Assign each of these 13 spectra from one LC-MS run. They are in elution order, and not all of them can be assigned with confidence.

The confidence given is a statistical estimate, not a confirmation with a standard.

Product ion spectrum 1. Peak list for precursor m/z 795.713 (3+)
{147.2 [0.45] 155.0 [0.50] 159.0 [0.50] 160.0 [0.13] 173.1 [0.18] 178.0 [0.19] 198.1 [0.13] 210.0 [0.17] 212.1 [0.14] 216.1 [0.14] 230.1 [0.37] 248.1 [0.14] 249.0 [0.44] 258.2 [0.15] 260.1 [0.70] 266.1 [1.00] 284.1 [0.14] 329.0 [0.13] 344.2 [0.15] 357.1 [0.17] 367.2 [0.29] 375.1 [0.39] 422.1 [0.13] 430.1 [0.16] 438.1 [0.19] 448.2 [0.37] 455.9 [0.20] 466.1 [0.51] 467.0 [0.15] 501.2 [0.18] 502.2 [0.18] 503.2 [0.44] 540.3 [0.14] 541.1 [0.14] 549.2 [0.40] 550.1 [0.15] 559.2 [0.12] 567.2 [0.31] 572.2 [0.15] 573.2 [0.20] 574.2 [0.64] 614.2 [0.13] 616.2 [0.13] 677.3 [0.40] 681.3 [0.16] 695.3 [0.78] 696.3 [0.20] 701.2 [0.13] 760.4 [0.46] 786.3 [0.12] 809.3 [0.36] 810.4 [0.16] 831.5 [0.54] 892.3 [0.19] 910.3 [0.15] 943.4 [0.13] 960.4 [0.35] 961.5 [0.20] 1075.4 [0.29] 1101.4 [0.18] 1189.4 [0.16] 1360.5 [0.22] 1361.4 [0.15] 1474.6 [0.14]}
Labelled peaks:
  147.2 y1 +K
  260.1 y2 +L
  375.1 y3 +D
  503.2 y4 +K
  574.2 y5 +A
  760.4 y6 +W
  831.5 y7 +A
  960.4 y8 +E
  1075.4 y9 +D
  1189.4 y10 +N
  1360.5 y12 +GN
  681.3 y12^2
  1474.6 y13 +N
  266.1 b2 +HQ
  367.2 b3 +T
  466.1 b4 +V
  567.2 b5 +T
  284.1 b5^2
  695.3 b6 +Q
  809.3 b7 +N
  910.3 b8 +T
  455.9 b8^2
  541.1 b10^2 +NG
  357.1 y3-H2O
  943.4 y8-NH3
  248.1 b2-H2O
  249.0 b2-NH3
  448.2 b4-H2O
  549.2 b5-H2O
  677.3 b6-H2O
  892.3 b8-H2O
  159.0 imm(W)
  467.0 b4 isotope
  550.1 b5-H2O isotope
  696.3 b6 isotope
  810.4 b7 isotope
  961.5 y8 isotope
  1361.4 y12 isotope
Top candidate: HQTVTQNTNGNNDEAWAKDLK via the M+1 peak
Chance of being right: 99%

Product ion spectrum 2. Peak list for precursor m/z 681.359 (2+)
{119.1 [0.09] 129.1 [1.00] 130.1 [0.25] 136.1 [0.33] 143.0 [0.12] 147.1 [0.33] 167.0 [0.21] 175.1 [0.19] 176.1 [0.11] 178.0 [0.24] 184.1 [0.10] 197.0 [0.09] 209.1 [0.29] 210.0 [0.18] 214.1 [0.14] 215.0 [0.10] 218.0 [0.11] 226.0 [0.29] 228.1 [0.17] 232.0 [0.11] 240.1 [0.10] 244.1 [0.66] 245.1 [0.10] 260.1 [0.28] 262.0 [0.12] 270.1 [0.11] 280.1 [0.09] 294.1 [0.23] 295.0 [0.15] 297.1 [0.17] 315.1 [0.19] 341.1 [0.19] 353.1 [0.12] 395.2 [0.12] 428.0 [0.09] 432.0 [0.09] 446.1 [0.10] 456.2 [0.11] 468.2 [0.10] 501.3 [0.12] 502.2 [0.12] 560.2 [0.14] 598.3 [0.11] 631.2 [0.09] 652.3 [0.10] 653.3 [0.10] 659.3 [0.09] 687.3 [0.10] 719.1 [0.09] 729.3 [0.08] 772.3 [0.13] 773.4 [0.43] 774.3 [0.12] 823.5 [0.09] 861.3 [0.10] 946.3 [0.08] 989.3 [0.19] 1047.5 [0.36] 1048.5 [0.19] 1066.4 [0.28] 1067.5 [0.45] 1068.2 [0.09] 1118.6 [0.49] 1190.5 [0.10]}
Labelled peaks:
  147.1 y1 +K
  260.1 y2 +L
  501.3 y4 +QI
  687.3 y5 +E(cam)
  946.3 y7 +C(cam)V
  1047.5 y8 +T
  1118.6 y9 +A
  244.1 b2 +DK
  315.1 b3 +A
  861.3 b7
  989.3 b8 +Q
  129.1 y1-H2O
  226.0 b2-H2O
  297.1 b3-H2O
  1048.5 y8 isotope
Top candidate: DKATC(cam)VE(cam)QILK
Chance of being right: 90%

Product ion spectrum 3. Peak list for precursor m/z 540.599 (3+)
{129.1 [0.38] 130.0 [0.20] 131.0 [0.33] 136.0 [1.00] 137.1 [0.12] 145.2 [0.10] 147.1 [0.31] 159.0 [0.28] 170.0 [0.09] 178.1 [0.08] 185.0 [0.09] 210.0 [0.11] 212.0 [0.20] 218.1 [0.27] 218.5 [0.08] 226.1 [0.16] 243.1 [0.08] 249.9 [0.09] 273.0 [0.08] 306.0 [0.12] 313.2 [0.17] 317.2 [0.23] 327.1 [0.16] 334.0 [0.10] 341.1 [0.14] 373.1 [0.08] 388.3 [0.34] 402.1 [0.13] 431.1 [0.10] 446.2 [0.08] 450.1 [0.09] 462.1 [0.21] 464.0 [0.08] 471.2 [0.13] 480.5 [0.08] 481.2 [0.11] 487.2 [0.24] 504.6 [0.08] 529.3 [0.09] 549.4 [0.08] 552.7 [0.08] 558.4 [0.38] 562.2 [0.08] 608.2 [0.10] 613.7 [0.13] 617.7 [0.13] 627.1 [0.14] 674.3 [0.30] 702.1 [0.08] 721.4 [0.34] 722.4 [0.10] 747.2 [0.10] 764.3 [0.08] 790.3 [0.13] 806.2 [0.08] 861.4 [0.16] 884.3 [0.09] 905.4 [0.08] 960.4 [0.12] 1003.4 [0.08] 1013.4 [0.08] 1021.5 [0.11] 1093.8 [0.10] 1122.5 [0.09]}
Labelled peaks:
  147.1 y1 +K
  218.1 y2 +A
  317.2 y3 +V
  388.3 y4 +A
  487.2 y5 +V
  558.4 y6 +A
  721.4 y7 +Y
  1021.5 y9 +HY
  1122.5 y10 +T
  562.2 y10^2
  674.3 y12^2 +PQ
  159.0 b1 +(carb)-D
  273.0 b2 +N
  702.1 b12^2
  129.1 y1-H2O
  552.7 y10-H2O^2
  131.0 a1
  450.1 b7^2 or y12^3
  136.0 imm(Y)
  722.4 y7 isotope
Top candidate: (carb)-DNPQTHYYAVAVAK
Chance of being right: 85%

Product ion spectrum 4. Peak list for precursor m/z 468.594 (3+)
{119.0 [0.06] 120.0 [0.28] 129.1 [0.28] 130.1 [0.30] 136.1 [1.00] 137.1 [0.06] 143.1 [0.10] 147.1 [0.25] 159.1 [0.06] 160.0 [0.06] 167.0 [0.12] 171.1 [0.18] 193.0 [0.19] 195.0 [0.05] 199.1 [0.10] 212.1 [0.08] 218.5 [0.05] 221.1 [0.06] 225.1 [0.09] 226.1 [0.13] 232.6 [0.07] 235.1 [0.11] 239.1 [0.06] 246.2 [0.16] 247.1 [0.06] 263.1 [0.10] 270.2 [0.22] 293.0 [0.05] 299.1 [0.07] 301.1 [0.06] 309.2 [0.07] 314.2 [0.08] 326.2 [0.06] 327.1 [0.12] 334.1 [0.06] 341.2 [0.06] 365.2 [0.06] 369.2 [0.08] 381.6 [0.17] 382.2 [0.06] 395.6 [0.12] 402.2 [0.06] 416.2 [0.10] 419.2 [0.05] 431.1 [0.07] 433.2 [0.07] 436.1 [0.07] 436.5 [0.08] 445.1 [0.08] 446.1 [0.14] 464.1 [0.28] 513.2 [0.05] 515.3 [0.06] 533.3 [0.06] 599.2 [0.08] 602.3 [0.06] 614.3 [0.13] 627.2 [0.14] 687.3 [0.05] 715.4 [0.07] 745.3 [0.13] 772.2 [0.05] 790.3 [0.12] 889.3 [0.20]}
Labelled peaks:
  147.1 y1 +K
  246.2 y2 +V
  416.2 y4 +AV
  515.3 y5 +V
  614.3 y6 +V
  226.1 b2 +PQ
  327.1 b3 +T
  464.1 b4 +H
  232.6 b4^2
  627.2 b5 +Y
  314.2 b5^2
  790.3 b6 +Y
  395.6 b6^2
  889.3 b7 +V
  445.1 b7^2
  129.1 y1-H2O
  130.1 y1-NH3
  309.2 b3-H2O
  446.1 b4-H2O
  599.2 a5
  136.1 imm(Y)
Top candidate: PQTHYYVVAVVK
Chance of being right: 99%

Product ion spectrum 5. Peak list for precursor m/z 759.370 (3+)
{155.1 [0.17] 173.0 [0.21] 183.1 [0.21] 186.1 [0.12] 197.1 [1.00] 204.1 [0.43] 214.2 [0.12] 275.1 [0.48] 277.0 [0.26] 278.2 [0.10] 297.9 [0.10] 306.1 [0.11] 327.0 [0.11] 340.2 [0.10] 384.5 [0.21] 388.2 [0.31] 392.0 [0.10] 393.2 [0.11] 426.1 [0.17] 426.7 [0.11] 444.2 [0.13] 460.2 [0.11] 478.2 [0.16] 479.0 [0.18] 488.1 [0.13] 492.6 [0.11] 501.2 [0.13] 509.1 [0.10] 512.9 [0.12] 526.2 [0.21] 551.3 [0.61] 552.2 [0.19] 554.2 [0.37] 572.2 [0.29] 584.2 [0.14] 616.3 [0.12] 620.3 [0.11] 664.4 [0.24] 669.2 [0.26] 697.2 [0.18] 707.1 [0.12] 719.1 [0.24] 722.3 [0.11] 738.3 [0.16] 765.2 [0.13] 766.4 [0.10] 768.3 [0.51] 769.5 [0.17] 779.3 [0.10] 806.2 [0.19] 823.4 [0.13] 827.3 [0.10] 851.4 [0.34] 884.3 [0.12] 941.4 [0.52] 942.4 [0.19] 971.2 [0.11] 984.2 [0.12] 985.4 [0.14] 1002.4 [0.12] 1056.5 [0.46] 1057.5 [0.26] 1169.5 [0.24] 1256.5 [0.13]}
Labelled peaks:
  204.1 y2 +GK
  275.1 y3 +A
  388.2 y4 +I
  551.3 y5 +Y
  664.4 y6 +L
  827.3 y7 +Y
  884.3 y8 +G
  941.4 y9 +G
  1056.5 y10 +D
  1169.5 y11 +L
  1256.5 y12 +S
  851.4 y16^2
  554.2 b10^2
  697.2 b13^2 +LDG
  1002.4 b9-H2O
  552.2 y5 isotope
  942.4 y9 isotope
  1057.5 y10 isotope
Top candidate: IM(ox)KGEADAM(cam)SLDGGYLYIAGK
Chance of being right: 35%
Lower-ranked matches: IMKGEAD(cam)AM(ox)SLDGGYLYIAGK 15%; IM(ox)KGEAD(cam)AMSLDGGYLYIAGK 5%; IM(ox)KGE(cam)ADAMSLDGGYLYIAGK 5%
Positional isomers that this scan does not fully resolve.

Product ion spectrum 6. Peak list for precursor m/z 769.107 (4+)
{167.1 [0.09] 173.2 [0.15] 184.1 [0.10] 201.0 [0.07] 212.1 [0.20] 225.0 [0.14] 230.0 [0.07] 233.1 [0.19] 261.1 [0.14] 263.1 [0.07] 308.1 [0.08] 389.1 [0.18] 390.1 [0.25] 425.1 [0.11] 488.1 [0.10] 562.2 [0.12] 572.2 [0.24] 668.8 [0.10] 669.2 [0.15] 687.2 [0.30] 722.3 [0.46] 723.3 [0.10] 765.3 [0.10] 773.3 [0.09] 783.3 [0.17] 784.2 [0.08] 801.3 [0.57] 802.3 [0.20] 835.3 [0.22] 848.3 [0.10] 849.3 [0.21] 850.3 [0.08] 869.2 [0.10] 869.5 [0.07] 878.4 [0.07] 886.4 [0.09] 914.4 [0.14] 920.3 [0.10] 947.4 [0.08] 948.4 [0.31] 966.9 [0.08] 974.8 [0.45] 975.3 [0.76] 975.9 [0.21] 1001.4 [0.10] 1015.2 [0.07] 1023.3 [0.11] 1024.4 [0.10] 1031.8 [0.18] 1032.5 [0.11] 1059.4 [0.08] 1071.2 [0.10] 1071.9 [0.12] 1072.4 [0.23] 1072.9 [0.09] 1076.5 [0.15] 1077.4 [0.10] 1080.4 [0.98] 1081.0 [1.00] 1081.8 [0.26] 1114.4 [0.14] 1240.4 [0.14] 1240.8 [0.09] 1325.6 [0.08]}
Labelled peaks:
  390.1 y3 +NTR
  562.2 y5 +GD
  722.3 y6 +C(cam)
  835.3 y7 +L
  948.4 y8 +L
  1077.4 y9 +E
  1240.4 y10 +Y
  878.4 y14^2
  975.3 y16^2 +PD(-h2o)
  1031.8 y17^2 +N
  1081.0 y18^2 +P
  1325.6 y22^2
  225.0 b2 +HS
  425.1 b4 +TV
  572.2 b5 +F
  687.2 b6 +D
  801.3 b7 +N
  914.4 b8 +L
  488.1 y4-NH3
  1059.4 y9-H2O
  308.1 b3-H2O
  669.2 b6-H2O
  783.3 b7-H2O
  773.3 a7
  886.4 a8
  723.3 y6 isotope
  802.3 b7 isotope
Top candidate: HSTVFDNLPNPD(-h2o)DRKDYELLC(cam)GDNTR
Chance of being right: 40%
Lower-ranked matches: HSTVFDNLPNPDD(-h2o)RKDYELLC(cam)GDNTR 25%; HSTVFDNLPNPDDRKD(-h2o)YELLC(cam)GDNTR 20%
Positional isomers that this scan does not fully resolve.

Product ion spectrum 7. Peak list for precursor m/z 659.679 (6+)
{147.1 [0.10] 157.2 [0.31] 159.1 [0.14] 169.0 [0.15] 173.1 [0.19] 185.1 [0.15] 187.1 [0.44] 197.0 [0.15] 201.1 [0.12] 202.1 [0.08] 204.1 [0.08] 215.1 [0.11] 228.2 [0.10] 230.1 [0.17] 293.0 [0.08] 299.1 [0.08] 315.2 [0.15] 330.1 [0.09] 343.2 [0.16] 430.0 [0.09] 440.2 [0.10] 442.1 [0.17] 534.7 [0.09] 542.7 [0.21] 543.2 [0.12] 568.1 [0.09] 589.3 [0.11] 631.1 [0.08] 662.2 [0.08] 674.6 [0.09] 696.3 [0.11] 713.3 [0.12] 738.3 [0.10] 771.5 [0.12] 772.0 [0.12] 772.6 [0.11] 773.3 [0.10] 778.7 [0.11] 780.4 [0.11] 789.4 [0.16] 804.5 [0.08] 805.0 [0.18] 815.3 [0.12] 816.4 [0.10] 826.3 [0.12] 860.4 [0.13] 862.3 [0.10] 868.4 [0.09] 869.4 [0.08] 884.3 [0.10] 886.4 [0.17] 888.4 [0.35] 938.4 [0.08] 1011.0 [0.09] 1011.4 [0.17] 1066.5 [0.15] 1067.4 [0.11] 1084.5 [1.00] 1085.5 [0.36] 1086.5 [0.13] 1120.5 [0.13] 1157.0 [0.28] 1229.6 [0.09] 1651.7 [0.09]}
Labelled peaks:
  147.1 y1 +K
  442.1 y4 +HGT
  589.3 y5 +F
  789.4 y7 +AE
  888.4 y8 +V
  1084.5 y10 +PV
  542.7 y10^2
  1651.7 y15
  1011.4 y19^2
  674.6 y19^3
  1157.0 y21^2 +YE
  805.0 y22^3 +V
  185.1 b2 +AI
  315.2 b6^2
  815.3 b8 +AD
  886.4 b9 +A
  230.1 y2-H2O
  868.4 b9-H2O
  157.2 a2
  1066.5 y10-H2O or y20-H2O^2
  1085.5 y10 isotope
Top candidate: AISNNEADAVTLDGGLVYEAGLKPNN(deam)LKPVVAEFHGTK
Chance of being right: 45%
Lower-ranked matches: AISNNEADAVTLDGGLVYEAGLKPN(deam)NLKPVVAEFHGTK 40%
Positional isomers that this scan does not fully resolve.

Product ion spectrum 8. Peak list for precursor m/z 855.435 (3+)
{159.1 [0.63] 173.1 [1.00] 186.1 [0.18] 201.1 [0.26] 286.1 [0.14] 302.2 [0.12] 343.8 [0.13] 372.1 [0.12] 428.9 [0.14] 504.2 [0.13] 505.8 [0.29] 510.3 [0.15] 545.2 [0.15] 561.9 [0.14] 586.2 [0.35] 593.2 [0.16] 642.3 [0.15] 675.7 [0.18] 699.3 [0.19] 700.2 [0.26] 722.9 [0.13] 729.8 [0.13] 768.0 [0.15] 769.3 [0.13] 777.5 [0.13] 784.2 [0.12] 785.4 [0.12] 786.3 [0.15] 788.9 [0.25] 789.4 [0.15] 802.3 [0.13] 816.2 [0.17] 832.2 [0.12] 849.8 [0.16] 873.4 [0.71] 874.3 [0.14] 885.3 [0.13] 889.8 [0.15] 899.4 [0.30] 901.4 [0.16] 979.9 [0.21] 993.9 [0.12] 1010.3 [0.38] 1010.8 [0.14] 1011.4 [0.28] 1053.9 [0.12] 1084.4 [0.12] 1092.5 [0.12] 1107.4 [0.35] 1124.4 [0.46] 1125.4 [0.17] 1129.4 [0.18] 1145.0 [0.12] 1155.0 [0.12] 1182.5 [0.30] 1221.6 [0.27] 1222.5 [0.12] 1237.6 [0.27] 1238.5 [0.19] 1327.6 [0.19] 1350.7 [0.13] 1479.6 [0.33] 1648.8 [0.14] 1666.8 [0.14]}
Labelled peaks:
  545.2 y4
  802.3 y6 +QE
  873.4 y7 +A
  1010.3 y8 +H
  505.8 y8^2
  1124.4 y9 +N
  1237.6 y10 +L
  1350.7 y11 +L
  675.7 y11^2
  1479.6 y12 +E
  889.8 y14^2 +IW
  1182.5 y20^2
  788.9 y20^3
  201.1 b2 +TV
  786.3 b8
  899.4 b9 +I
  1327.6 b12 +WEL
  1010.8 b18^2
  1107.4 b19^2 +H(cam)
  186.1 y2-H2O
  784.2 y6-H2O
  1145.0 y19-H2O^2
  173.1 a2
  159.1 imm(W)
  874.3 y7 isotope
  1238.5 y10 isotope
Top candidate: TVGGKEDVIWELLNHAQEH(cam)FGK
Chance of being right: 70%

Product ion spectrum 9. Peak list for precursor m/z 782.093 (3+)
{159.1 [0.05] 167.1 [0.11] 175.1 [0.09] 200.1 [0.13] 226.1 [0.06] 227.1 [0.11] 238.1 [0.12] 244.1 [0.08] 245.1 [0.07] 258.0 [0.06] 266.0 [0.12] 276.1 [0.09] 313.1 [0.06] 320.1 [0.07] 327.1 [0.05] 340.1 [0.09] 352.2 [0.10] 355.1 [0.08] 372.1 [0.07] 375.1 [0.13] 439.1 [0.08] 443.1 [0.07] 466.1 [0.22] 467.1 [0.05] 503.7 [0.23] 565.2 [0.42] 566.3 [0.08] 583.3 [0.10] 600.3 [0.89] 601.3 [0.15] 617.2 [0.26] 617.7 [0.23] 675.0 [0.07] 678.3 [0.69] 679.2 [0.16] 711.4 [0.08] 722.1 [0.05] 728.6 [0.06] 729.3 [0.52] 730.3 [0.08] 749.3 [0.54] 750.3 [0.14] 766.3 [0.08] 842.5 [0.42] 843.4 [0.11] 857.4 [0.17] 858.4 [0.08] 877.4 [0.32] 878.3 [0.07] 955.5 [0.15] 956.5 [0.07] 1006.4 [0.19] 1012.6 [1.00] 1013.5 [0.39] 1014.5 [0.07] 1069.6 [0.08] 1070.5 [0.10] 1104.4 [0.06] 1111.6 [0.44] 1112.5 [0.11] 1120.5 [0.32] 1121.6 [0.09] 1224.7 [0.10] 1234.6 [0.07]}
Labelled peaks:
  175.1 y1 +R
  276.1 y2 +T
  600.3 y5 +PIN
  729.3 y6 +E
  842.5 y7 +L
  955.5 y8 +L
  1012.6 y9 +G
  1111.6 y10 +V
  1224.7 y11 +L
  266.0 b2 +H(cam)A
  466.1 b4 +AE
  565.2 b5 +V
  678.3 b6 +L
  749.3 b7 +A
  375.1 b7^2
  877.4 b8 +Q
  439.1 b8^2
  1006.4 b9 +E
  503.7 b9^2
  1120.5 b10 +N
  617.2 b11^2 +L
  258.0 y2-H2O
  372.1 y3-H2O
  583.3 y5-NH3
  711.4 y6-H2O
  167.1 a1
  238.1 a2
  467.1 b4 isotope
  566.3 b5 isotope
  601.3 y5 isotope
  679.2 b6 isotope
  730.3 y6 isotope
  750.3 b7 isotope
  843.4 y7 isotope
  878.3 b8 isotope
  956.5 y8 isotope
  1013.5 y9 isotope
  1112.5 y10 isotope
  1121.6 b10 isotope
Top candidate: H(cam)AAEVLAQENLVGLLEPINTR
Chance of being right: 65%
Lower-ranked matches: (cam)-HAAEVLAQENLVGLLEPINTR 10%
Positional isomers that this scan does not fully resolve.

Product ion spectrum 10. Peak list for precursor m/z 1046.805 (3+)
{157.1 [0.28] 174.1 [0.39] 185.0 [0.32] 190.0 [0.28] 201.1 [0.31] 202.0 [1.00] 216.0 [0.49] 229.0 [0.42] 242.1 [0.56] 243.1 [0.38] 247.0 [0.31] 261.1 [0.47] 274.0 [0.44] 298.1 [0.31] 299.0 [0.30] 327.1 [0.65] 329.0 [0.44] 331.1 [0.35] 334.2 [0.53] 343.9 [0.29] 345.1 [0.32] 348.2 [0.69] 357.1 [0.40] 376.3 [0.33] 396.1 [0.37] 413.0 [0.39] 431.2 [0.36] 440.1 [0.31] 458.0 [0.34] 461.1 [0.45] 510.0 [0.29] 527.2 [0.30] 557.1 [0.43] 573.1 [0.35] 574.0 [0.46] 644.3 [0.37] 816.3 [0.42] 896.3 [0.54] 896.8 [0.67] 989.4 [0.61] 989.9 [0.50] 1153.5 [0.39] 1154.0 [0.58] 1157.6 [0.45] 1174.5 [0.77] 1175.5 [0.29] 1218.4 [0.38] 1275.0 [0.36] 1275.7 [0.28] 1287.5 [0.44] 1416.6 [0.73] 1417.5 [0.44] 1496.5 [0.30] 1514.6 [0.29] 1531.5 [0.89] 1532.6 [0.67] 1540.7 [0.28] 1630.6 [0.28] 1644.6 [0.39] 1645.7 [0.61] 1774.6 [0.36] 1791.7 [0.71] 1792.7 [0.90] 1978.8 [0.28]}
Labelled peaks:
  261.1 y2 +NK
  348.2 y3 +S
  461.1 y4 +L
  1174.5 y9
  1287.5 y10 +I
  644.3 y10^2
  1416.6 y11 +E
  1531.5 y12 +D
  1644.6 y13 +L
  1791.7 y14 +F
  896.8 y14^2
  989.4 y16^2 +SV
  1154.0 y19^2 +SQL
  1218.4 y20^2 +E
  202.0 b2 +NS
  431.2 b5 +GDG
  1496.5 b26^2
  1514.6 y12-NH3
  185.0 b2-NH3
  242.1 b3-NH3
  357.1 b4-NH3
  573.1 b6-H2O
  816.3 b8-NH3
  174.1 a2
  1275.0 b22^2 or y21^2
  1175.5 y9 isotope
  1417.5 y11 isotope
  1532.6 y12 isotope
  1792.7 y14 isotope
Top candidate: NSGDGC(cam)LESQLSVFLDEIC(cam)H(cam)ETELSNK
Chance of being right: 40%
Lower-ranked matches: NSGDGC(cam)LESQLSVFLDEIC(cam)HETE(cam)LSNK 15%; NSGDGC(cam)LESQLSVFLDEIC(cam)HE(cam)TELSNK 15%
Positional isomers that this scan does not fully resolve.

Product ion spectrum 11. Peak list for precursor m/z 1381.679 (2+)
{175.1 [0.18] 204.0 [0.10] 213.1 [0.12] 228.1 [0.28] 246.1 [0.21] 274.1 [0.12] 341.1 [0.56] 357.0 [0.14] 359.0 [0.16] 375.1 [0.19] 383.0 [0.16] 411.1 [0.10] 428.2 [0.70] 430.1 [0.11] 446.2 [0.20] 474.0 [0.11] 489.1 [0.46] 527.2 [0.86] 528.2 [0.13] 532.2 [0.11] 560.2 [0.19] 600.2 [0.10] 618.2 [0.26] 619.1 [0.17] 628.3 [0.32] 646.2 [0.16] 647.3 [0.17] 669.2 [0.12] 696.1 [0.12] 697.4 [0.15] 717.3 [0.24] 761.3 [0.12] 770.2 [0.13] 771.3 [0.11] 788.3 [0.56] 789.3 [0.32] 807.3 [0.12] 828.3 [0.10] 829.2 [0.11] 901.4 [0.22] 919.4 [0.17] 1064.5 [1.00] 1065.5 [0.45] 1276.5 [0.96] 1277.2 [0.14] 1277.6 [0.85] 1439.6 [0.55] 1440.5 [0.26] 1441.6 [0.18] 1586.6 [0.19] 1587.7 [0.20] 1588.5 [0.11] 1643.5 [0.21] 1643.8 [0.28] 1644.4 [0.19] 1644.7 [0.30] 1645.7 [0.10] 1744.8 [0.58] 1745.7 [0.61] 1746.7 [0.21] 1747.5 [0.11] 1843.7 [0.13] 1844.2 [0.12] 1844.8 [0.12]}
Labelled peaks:
  175.1 y1 +R
  489.1 y3 +WQ
  618.2 y4 +E
  717.3 y5 +V
  788.3 y6 +A
  901.4 y7 +I
  1064.5 y8 +Y
  1276.5 y10 +PD
  1439.6 y11 +Y
  1586.6 y12 +F
  1643.8 y13 +G
  1744.8 y14 +T
  246.1 b2 +(cam)-ST
  359.0 b3 +L
  446.2 b4 +S
  646.2 b6 +VT
  919.4 b8 +C(cam)L
  600.2 y4-H2O
  228.1 b2-H2O
  341.1 b3-H2O
  428.2 b4-H2O
  527.2 b5-H2O
  628.3 b6-H2O
  1843.7 y15 or b16-H2O
  528.2 b5-H2O isotope
  789.3 y6 isotope
  1065.5 y8 isotope
  1440.5 y11 isotope
  1587.7 y12 isotope
  1745.7 y14 isotope
Top candidate: (cam)-STLSVTC(cam)LVTGFYPDYIAVEWQR
Chance of being right: 70%

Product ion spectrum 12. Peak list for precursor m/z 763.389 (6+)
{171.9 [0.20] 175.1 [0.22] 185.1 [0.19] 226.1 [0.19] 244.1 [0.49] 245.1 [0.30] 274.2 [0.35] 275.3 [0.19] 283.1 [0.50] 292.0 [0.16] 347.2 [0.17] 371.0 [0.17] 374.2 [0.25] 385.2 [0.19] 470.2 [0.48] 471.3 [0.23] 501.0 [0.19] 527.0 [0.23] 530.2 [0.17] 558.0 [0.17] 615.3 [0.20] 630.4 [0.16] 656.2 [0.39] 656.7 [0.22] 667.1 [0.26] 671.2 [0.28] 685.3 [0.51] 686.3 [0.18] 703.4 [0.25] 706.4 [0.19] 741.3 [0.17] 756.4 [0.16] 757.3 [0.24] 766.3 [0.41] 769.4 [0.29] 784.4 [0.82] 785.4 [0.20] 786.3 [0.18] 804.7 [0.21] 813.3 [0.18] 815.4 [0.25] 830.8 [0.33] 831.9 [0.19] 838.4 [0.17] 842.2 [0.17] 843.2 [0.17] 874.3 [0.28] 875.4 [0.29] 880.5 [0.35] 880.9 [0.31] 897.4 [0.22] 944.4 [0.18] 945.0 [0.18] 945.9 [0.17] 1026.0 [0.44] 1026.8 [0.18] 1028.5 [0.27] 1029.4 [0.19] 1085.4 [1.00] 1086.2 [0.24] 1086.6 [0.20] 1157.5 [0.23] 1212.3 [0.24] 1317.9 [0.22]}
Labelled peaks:
  175.1 y1 +R
  185.1 y2^2 +H(cam)
  875.4 y6
  1085.4 y8 +PI
  830.8 y13^2
  880.5 y14^2 +V
  944.4 y15^2 +Q
  1026.0 y16^2 +Y
  1212.3 y19^2 +ENE
  685.3 b6
  784.4 b7 +V
  470.2 b9^2 +PG
  656.2 b12^2 +QPF
  766.3 b7-H2O
  686.3 b6 isotope
  785.4 b7 isotope
Top candidate: LHTDAFVPGQPFELQFLVLENEYQVFVNSKPIC(cam)QFAH(cam)R
Chance of being right: 30%

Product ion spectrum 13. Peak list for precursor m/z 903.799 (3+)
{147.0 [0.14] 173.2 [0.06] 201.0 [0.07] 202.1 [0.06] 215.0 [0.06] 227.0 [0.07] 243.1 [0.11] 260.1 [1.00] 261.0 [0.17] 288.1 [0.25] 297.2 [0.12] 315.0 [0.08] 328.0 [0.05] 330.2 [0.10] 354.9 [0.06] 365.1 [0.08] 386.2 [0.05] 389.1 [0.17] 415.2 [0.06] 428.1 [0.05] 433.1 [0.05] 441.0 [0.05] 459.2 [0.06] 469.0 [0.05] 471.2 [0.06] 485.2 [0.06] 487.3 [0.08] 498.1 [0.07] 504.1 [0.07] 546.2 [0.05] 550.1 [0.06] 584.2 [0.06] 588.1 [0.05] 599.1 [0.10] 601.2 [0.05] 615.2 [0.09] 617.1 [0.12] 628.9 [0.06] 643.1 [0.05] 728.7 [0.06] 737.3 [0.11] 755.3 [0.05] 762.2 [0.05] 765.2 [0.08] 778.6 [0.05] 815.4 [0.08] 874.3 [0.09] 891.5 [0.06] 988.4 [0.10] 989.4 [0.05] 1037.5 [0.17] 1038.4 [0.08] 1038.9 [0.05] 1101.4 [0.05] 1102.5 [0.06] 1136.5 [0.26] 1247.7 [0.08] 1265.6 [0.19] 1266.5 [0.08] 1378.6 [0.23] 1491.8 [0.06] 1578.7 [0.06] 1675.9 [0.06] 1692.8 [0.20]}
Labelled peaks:
  147.0 y1 +K
  260.1 y2 +L
  737.3 y6
  874.3 y7 +H
  1037.5 y8 +Y
  1136.5 y9 +V
  1265.6 y10 +E
  1378.6 y11 +I
  1491.8 y12 +L
  1578.7 y13 +S
  1692.8 y14 +N
  288.1 b2 +(carb)-ML
  389.1 b3 +T
  504.1 b4 +D
  617.1 b5 +L
  243.1 y2-NH3
  599.1 b5-H2O
  815.4 b7-H2O
  1038.4 y8 isotope
  1266.5 y10 isotope
Top candidate: (carb)-MLTDLESAINSLIEVYHNYSLLK
Chance of being right: 85%

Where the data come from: The digesting enzyme was trypsin. Fragmentation method: HCD. Fragment masses are of low resolution, good to about 0.5 m/z.